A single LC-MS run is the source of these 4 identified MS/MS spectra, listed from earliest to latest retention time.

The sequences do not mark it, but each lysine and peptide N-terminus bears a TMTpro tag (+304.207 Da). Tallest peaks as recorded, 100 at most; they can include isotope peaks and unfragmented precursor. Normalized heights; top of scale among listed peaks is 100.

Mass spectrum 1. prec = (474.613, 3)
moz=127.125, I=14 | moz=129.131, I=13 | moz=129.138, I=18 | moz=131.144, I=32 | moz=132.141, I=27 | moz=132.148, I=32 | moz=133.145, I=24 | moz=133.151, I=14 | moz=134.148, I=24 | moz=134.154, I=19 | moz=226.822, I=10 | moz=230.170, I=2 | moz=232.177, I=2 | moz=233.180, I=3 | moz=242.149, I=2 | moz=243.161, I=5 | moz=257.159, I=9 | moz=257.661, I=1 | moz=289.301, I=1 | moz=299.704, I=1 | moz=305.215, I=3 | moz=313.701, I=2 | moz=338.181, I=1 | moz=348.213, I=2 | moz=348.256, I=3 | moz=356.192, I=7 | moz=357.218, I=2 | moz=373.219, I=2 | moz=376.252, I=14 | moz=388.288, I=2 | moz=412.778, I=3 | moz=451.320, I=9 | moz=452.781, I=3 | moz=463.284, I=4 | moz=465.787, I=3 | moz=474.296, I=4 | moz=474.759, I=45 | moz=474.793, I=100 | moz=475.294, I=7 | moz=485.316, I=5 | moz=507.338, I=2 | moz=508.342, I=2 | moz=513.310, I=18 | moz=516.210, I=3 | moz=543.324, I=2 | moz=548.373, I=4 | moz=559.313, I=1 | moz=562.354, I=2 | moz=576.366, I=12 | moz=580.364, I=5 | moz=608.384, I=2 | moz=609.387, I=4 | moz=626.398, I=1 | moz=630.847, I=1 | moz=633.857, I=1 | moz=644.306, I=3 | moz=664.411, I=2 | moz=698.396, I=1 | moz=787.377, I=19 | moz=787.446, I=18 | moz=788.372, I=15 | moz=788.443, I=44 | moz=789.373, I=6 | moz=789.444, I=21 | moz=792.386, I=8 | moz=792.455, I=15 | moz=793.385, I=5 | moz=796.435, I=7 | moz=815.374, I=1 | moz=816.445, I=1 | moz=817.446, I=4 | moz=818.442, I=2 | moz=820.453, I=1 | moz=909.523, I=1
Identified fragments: 127.125 reporter ion; 129.131 reporter ion; 129.138 reporter ion; 131.144 reporter ion; 132.141 reporter ion; 132.148 reporter ion; 133.145 reporter ion; 133.151 reporter ion; 134.148 reporter ion; 134.154 reporter ion; 257.159 b2 2+; 257.661 b2 2+ 13C; 305.215 intact tag; 313.701 b3 2+; 338.181 int. HLS; 348.213 b4-H2O 2+; 348.256 a1; 357.218 b4 2+; 376.252 b1; 451.320 y1; 485.316 a2; 513.310 b2; 562.354 y2-H2O; 580.364 y2; 608.384 b3-H2O; 626.398 b3; 796.435 y4; 909.523 y5
Candidate peptides: {"AHLSEEK": 0.99}
Observed mass: 1420.817 Da

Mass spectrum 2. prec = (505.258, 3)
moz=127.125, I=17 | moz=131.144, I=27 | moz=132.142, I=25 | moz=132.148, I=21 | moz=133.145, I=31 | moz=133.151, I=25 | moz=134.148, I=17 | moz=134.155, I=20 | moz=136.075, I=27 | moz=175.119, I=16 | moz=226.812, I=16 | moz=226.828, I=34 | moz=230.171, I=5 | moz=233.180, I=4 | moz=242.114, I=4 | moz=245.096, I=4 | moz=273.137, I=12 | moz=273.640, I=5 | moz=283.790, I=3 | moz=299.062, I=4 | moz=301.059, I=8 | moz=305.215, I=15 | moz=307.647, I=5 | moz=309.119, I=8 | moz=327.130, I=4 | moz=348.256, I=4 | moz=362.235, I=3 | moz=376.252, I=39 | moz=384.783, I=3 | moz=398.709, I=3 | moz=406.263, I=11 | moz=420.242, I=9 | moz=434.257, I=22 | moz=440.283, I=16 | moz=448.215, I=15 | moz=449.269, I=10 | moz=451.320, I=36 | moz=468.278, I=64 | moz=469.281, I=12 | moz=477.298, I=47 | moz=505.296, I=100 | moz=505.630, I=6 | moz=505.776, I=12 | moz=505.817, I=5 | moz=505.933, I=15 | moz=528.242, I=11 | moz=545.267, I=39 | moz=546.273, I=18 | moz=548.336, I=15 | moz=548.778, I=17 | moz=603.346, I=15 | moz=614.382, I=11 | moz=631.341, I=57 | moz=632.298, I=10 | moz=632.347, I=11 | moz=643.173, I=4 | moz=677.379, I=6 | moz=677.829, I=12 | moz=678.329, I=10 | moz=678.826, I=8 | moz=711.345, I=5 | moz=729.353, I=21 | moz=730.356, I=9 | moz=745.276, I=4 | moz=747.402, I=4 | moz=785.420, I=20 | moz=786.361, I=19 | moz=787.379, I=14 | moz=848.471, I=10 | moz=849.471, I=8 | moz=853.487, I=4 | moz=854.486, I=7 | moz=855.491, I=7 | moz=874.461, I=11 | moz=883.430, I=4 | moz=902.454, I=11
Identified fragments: 127.125 reporter ion; 131.144 reporter ion; 132.142 reporter ion; 132.148 reporter ion; 133.145 reporter ion; 133.151 reporter ion; 134.148 reporter ion; 134.155 reporter ion; 136.075 Imm-Y; 175.119 y1; 242.114 int. GPS; 273.137 y5 2+; 273.640 y5 2+ 13C; 305.215 intact tag; 307.647 y6-H2O 2+; 440.283 a1; 448.215 y4; 468.278 b1; 469.281 b1 13C; 528.242 y5-NH3; 545.267 y5; 546.273 y5 13C; 603.346 a2; 631.341 b2; 632.298 y6; 632.347 b2 13C; 711.345 y7-H2O; 729.353 y7; 730.356 y7 13C; 785.420 b4; 883.430 y9
Candidate peptides: {"YYPGPSPGSER": 0.99}
Observed mass: 1512.752 Da

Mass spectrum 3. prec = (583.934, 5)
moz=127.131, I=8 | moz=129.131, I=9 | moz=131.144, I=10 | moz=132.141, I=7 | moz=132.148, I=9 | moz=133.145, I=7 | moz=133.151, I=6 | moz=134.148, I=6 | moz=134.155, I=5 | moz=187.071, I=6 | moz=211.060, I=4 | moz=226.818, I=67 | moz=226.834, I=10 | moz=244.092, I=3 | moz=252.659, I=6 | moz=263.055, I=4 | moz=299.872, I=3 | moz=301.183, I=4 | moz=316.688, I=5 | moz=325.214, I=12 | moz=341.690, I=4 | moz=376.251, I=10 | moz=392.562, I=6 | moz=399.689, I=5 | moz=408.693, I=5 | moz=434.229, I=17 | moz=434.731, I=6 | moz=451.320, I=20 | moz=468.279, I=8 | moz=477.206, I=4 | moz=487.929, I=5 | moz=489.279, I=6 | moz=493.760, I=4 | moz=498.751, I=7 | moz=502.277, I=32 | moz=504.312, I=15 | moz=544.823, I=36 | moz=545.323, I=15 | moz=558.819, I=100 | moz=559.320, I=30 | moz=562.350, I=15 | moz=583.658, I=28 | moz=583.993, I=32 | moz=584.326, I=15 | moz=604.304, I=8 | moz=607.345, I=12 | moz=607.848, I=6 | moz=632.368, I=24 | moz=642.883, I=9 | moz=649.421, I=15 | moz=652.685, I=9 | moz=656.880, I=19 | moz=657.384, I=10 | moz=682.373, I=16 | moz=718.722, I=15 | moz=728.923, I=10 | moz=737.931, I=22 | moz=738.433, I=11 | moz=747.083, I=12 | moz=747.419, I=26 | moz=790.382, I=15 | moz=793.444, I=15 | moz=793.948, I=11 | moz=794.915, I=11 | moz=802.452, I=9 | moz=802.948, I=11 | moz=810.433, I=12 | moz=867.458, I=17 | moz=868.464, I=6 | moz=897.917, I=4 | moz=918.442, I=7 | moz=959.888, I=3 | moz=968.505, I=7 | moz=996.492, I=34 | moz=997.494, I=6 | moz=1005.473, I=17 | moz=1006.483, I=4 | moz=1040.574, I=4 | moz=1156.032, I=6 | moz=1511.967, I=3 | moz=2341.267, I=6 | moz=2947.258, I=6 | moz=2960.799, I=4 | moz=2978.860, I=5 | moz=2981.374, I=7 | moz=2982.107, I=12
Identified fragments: 127.131 reporter ion; 129.131 reporter ion; 131.144 reporter ion; 132.141 reporter ion; 132.148 reporter ion; 133.145 reporter ion; 133.151 reporter ion; 134.148 reporter ion; 134.155 reporter ion; 244.092 int. GEG; 325.214 y3 2+; 376.251 b1; 451.320 y1; 493.760 b7-NH3 2+; 502.277 b7 2+; 558.819 b8 2+; 559.320 b8 2+ 13C; 607.345 b9 2+; 607.848 b9 2+ 13C; 649.421 y3; 652.685 b16 3+; 656.880 b10 2+; 657.384 b10 2+ 13C; 718.722 b18 3+; 728.923 y11-H2O 2+; 737.931 y11 2+; 738.433 y11 2+ 13C; 793.444 y12-H2O 2+; 793.948 y12-H2O 2+ 13C; 802.452 y12 2+; 802.948 y12 2+ 13C
Candidate peptides: {"AIRDGEGLPVEGTEARPTLPTK": 0.90}
Observed mass: 2914.634 Da
Probably mixed in: AQQISQWDSNLR (3+, m/z 583.98): 489.279 y4; 504.312 b2; 604.304 y5; 632.368 b3; 790.382 y6; 918.442 y7; 1005.473 y8

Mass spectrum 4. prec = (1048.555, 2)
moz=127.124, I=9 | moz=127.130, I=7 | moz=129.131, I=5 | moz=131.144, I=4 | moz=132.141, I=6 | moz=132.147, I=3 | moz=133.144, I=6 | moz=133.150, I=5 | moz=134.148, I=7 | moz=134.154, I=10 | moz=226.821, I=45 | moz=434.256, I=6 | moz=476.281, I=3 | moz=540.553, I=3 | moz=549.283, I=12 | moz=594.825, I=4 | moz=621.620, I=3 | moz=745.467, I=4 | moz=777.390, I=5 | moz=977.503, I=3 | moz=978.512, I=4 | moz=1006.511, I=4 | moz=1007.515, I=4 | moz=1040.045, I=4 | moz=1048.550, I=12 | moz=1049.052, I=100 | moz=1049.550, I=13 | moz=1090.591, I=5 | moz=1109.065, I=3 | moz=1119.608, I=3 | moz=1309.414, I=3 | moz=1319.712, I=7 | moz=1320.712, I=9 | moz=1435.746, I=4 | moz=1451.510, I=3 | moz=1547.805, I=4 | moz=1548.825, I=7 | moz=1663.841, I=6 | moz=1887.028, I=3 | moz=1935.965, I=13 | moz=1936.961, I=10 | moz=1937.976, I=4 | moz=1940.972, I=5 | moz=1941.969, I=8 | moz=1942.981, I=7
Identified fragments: 127.124 reporter ion; 127.130 reporter ion; 129.131 reporter ion; 131.144 reporter ion; 132.141 reporter ion; 132.147 reporter ion; 133.144 reporter ion; 133.150 reporter ion; 134.148 reporter ion; 134.154 reporter ion; 434.256 b1; 476.281 y4; 549.283 b2; 777.390 b4; 977.503 b6; 978.512 b6 13C; 1006.511 y9; 1007.515 y9 13C; 1040.045 parent-NH3 2+; 1048.550 parent 2+; 1090.591 b7; 1319.712 y12; 1320.712 y12 13C
Candidate peptides: {"EDIDSLLSLSNESLTR": 0.90}
Observed mass: 2095.095 Da

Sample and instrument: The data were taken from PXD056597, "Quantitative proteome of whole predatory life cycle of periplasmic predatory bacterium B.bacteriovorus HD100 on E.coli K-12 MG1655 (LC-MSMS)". The sample material stems from Bdellovibrio bacteriovorus HD100. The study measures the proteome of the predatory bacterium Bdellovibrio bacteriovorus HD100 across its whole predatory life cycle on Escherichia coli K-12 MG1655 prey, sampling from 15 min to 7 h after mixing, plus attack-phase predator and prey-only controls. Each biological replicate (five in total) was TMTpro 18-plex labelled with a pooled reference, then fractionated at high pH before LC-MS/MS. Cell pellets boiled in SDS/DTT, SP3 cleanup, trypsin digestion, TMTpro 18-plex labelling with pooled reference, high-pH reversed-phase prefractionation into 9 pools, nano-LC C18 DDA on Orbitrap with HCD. Conditions of this sample: strain: HD100 and K-12 MG1655; material: cell pellet; genotype: wild type; medium: Ca/HEPES buffer. The digestion used trypsin. Note that the instrument was Orbitrap Fusion Lumos.